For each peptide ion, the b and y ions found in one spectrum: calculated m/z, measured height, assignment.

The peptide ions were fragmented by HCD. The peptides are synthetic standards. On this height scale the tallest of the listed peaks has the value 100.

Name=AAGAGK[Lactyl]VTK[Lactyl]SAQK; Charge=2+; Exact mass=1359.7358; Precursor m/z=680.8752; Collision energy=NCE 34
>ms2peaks
143.081 (17.1) <b2>
147.113 (12.2) <y1>
200.103 (53.7) <b3>
271.140 (13.5) <b4>
275.171 (9.6) <y2>
328.162 (5.4) <b5>
346.208 (14.2) <y3>
417.240 (0.6) <y7 2+>
433.241 (36.3) <y4>
517.298 (4.1) <y8 2+>
528.278 (13.6) <b6>
545.809 (3.2) <y9 2+>
581.327 (0.7) <y10 2+>
609.838 (2.4) <y11 2+>
627.346 (5.5) <b7>
633.357 (26.0) <y5>
645.357 (1.5) <y12 2+>
728.394 (1.9) <b8>
734.404 (95.0) <y6>
833.473 (100.0) <y7>
1015.542 (1.4) <b10>
1033.589 (20.3) <y8>
1090.610 (62.7) <y9>
1161.647 (7.8) <y10>
1218.669 (17.0) <y11>
END

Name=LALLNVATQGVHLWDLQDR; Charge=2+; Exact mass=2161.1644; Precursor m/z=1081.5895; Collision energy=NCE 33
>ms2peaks
175.119 (37.0) <y1>
185.128 (58.2) <b2>
290.146 (6.7) <y2>
298.213 (69.7) <b3>
411.297 (11.1) <b4>
418.204 (11.1) <y3>
525.340 (9.3) <b5>
531.289 (89.1) <y4>
624.408 (18.7) <b6>
646.315 (27.8) <y5>
695.445 (3.3) <b7>
734.371 (5.2) <y12 2+>
769.889 (4.3) <y13 2+>
819.423 (5.5) <y14 2+>
832.395 (43.7) <y6>
876.445 (7.0) <y15 2+>
932.987 (10.1) <y16 2+>
945.479 (38.8) <y7>
989.529 (6.2) <y17 2+>
1082.538 (72.4) <y8>
1181.606 (21.7) <y9>
1217.700 (10.4) <b12>
1238.628 (76.8) <y10>
1330.784 (4.9) <b13>
1366.686 (29.7) <y11>
1467.734 (64.3) <y12>
1538.771 (100.0) <y13>
1637.839 (26.3) <y14>
1751.882 (36.6) <y15>
1864.966 (5.6) <y16>
END

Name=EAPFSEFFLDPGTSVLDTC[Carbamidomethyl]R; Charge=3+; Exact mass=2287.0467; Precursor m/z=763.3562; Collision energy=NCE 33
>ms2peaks
175.119 (21.8) <y1>
201.087 (6.5) <b2>
298.140 (7.2) <b3>
335.150 (3.2) <y2>
436.197 (47.7) <y3>
445.208 (2.0) <b4>
551.224 (37.2) <y4>
553.269 (20.9) <y10 2+>
661.283 (4.3) <b6>
664.308 (72.4) <y5>
763.377 (100.0) <y6>
808.351 (8.5) <b7>
850.409 (42.4) <y7>
951.456 (14.3) <y8>
955.420 (6.9) <b8>
1008.478 (18.1) <y9>
1105.531 (48.3) <y10>
1183.531 (5.9) <b10>
1220.558 (7.2) <y11>
END

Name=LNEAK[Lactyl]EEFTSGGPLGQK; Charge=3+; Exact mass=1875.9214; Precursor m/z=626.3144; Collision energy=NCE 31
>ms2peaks
138.089 (4.9) <y2 2+>
147.113 (44.7) <y1>
228.134 (46.8) <b2>
271.668 (13.6) <y5 2+>
275.171 (9.7) <y2>
300.179 (13.6) <y6 2+>
314.669 (0.6) <b5 2+>
328.690 (10.7) <y7 2+>
332.193 (49.3) <y3>
357.177 (28.0) <b3>
372.206 (12.2) <y8 2+>
379.190 (4.6) <b6 2+>
422.730 (1.7) <y9 2+>
428.214 (23.0) <b4>
443.711 (5.3) <b7 2+>
542.330 (55.6) <y5>
599.351 (63.0) <y6>
628.330 (25.9) <b5>
639.796 (8.5) <b11 2+>
656.373 (87.1) <y7>
725.365 (4.3) <y13 2+>
743.405 (100.0) <y8>
757.373 (11.0) <b6>
773.375 (4.3) <b14 2+>
844.452 (64.3) <y9>
865.915 (5.4) <b16 2+>
882.426 (7.8) <y16 2+>
886.415 (30.4) <b7>
991.521 (11.8) <y10>
1033.484 (3.1) <b8>
1134.531 (0.9) <b9>
1249.606 (0.8) <y12>
1335.606 (1.4) <b12>
END

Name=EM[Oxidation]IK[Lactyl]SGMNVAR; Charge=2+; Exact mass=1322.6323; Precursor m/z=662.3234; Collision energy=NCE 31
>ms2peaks
175.119 (41.0) <y1>
246.156 (14.4) <y2>
277.085 (32.5) <b2>
345.224 (2.7) <y3>
367.673 (0.3) <b6 2+>
367.684 (0.3) <y7 2+>
390.169 (7.8) <b3>
433.193 (2.1) <b7 2+>
459.267 (10.5) <y4>
467.742 (4.0) <y8 2+>
524.284 (2.6) <y9 2+>
575.268 (0.7) <b10 2+>
590.308 (11.7) <y5>
597.802 (3.5) <y10 2+>
647.329 (31.4) <y6>
734.361 (100.0) <y7>
934.477 (40.5) <y8>
1047.562 (30.7) <y9>
END

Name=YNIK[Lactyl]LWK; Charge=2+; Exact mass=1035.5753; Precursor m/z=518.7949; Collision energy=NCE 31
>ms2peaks
147.113 (68.0) <y1>
278.114 (100.0) <b2>
323.700 (0.4) <y4 2+>
333.192 (76.0) <y2>
380.242 (6.3) <y5 2+>
391.198 (21.7) <b3>
445.742 (0.5) <b6 2+>
446.276 (47.5) <y3>
591.314 (9.0) <b4>
646.392 (73.0) <y4>
704.398 (4.8) <b5>
759.476 (77.4) <y5>
873.519 (65.6) <y6>
890.477 (2.9) <b6>
END

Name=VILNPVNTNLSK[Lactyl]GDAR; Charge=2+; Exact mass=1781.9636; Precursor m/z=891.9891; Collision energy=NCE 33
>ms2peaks
175.119 (7.1) <y1>
213.160 (51.8) <b2>
246.156 (43.4) <y2>
326.244 (11.4) <b3>
418.204 (11.2) <y4>
440.287 (6.0) <b4>
618.321 (9.1) <y5>
672.349 (15.8) <y12 2+>
705.353 (20.1) <y6>
729.371 (1.5) <y13 2+>
818.437 (9.7) <y7>
932.480 (18.9) <y8>
1033.527 (21.6) <y9>
1147.570 (51.8) <y10>
1246.639 (10.5) <y11>
1343.691 (100.0) <y12>
1457.734 (20.1) <y13>
1570.818 (9.3) <y14>
END